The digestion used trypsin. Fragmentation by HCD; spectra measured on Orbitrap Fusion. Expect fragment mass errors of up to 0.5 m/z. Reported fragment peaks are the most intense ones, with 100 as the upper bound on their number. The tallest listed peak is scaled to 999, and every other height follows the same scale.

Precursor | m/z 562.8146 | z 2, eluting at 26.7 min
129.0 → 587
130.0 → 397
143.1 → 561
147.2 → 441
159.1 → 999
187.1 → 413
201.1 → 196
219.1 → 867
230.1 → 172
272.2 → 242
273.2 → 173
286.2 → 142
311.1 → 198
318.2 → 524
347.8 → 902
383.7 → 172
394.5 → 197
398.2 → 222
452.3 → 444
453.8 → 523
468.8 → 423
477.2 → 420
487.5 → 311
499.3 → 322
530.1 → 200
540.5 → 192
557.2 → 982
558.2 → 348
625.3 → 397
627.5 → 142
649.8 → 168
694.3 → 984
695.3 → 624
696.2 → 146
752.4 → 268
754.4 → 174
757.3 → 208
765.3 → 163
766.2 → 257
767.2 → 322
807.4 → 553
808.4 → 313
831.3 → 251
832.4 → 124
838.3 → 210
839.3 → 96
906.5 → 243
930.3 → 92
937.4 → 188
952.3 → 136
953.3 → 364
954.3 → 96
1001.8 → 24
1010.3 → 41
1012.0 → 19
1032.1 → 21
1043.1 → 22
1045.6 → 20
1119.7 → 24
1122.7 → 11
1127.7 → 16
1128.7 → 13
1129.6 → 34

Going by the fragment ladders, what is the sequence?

The precursor appears at m/z 562.8146 with charge 2+; its neutral mass is 1123.615 Da.

y ions, from the C-terminus, starting at water plus a proton (19.018):
y2 272.2: +253.2 = a gap consistent with P + R
y? 557.2: +285.0 = a gap consistent with E + R, or V + W
y? 694.3: +137.1 = H
y? 807.4: +113.1 = L/I
y? 906.5: +99.1 = V
From the end of the y ladder to the whole peptide (MH+): 218.1 = a gap consistent with A + F, or A + M(+15.99), or C + D, or M + S

b ions in order from the N-terminus, measured from a proton (1.007):
b2 219.1: +218.1 = a gap consistent with A + F, or A + M(+15.99), or C + D, or M + S
b3 318.2: +99.1 = V
b? 625.3: +307.1 = residues not identified by this step
b? 754.4: +129.1 = E
What is left from the last b ion to MH+ less water: 352.2 = residues not identified by this step

The complement of y 557.2 lies 56.9 from b 625.3: G
The complement of y 272.2 lies 99.0 from b 754.4: V

Reading, N- to C-terminus: [218.1]VLHGEV[253.2] (unresolved stretches are given as masses). Each L may be isoleucine.

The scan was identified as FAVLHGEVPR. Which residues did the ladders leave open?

218.1 = FA (calculated 218.106)
253.2 = PR (calculated 253.154)
Whole peptide: calculated 1123.614 Da, measured 1123.615.

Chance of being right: 0.99
Fragment ions:
694.3  y6
557.2  y5
347.8  y6++
219.1  b2
807.4  y7
318.2  b3
453.8  y8++
625.3  b6
558.2  y5 13C
808.4  y7 13C
906.5  y8
272.2  y2
201.1  b2-H2O
754.4  b7